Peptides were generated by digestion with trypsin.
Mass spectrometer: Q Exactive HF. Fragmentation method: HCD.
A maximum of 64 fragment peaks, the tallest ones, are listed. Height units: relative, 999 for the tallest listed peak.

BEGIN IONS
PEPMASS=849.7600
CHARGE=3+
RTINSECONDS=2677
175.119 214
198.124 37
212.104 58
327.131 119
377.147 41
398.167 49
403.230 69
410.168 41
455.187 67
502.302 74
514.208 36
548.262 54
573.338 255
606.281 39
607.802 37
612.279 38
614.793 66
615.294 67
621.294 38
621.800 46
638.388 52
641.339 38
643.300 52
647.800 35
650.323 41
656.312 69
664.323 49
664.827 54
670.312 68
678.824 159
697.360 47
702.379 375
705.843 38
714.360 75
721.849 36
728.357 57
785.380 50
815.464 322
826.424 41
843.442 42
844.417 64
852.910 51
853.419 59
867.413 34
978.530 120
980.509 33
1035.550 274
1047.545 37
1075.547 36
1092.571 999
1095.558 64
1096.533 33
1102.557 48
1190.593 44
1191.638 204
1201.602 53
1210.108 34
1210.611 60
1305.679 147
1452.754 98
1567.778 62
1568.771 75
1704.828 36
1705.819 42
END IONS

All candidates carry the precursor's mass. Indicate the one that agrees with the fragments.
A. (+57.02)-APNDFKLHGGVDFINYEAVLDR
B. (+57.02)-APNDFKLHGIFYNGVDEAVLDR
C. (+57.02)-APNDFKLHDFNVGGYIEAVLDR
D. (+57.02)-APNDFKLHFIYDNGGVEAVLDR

Select C ((+57.02)-APNDFKLHDFNVGGYIEAVLDR).

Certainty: probable
Peaks accounted for: 175.12 = y1 | 403.23 = y3 | 502.30 = y4 | 573.34 = y5 | 702.38 = y6 | 815.46 = y7 | 978.53 = y8 | 1035.55 = y9 | 1092.57 = y10 | 1191.64 = y11 | 1305.68 = y12 | 1452.75 = y13 | 1567.78 = y14 | 1704.83 = y15 | 1210.11 = y21++ | 455.19 = b4 | 843.44 = b7 | 980.51 = b8 | 548.26 = b9++ | 621.80 = b10++ | 678.82 = b11++ | 728.36 = b12++ | 785.38 = b14++ | 1075.55 = y10-NH3 | 844.42 = y15-NH3++ | 1095.56 = y19-H2O++ | 1201.60 = y21-NH3++ | 670.31 = b11-NH3++ | 198.12 = a2 | 212.10 = internal PN | 327.13 = internal PND | 377.15 = internal NDF | 514.21 = internal HDFN | 1210.61 = y21++ 13C | 1568.77 = y14 13C | 1705.82 = y15 13C